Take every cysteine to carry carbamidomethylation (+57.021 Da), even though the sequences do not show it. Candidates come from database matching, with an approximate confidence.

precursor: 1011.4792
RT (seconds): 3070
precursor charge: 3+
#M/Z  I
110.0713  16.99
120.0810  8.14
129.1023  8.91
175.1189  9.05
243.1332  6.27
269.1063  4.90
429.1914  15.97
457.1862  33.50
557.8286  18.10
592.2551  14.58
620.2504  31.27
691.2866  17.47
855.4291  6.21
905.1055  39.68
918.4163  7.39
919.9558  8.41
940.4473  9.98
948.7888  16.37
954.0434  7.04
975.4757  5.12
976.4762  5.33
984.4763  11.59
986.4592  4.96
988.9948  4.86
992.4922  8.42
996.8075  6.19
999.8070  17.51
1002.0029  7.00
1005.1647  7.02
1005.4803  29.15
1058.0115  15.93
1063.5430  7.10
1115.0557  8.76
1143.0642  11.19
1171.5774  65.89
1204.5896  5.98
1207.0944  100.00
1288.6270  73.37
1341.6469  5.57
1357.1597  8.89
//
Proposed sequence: STMHYAGGLFEEYSETDILQMIGRAGR, fairly confident, 90%
Modifications: none | Calculated mass: 3031.4168 Da | Matched intensity: 82% | Cleavages seen: 12 of 26 | Observed mass: 3031.416 Da | Residues whose order the peaks leave open: S1-T2, G8-L9, Y13-D17, I18-G26
Labelled peaks:
- imm H, 110.0713
- imm F, 120.0810
- y1, 175.1189
- internal MH, 269.1063
- a4, 429.1914
- b4, 457.1862
- y10^2, 557.8286
- a5, 592.2551
- b5, 620.2504
- b6, 691.2866
- y15^2, 855.4291
- y24^3, 905.1055
- b9, 918.4163
- y16^2, 919.9558
- y25^3, 948.7888
- y17-H2O^2, 975.4757
- y17^2, 984.4763
- prec-H2O^3, 1005.4803
- y18^2, 1058.0115
- y20^2, 1143.0642
- y21^2, 1171.5774
- y22^2, 1207.0944
- y23^2, 1288.6270
- y24^2, 1357.1597

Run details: Recorded for this sample: run type: standard. MS2 fragmentation method: HCD. No biological sample was used; the peptides were synthesised.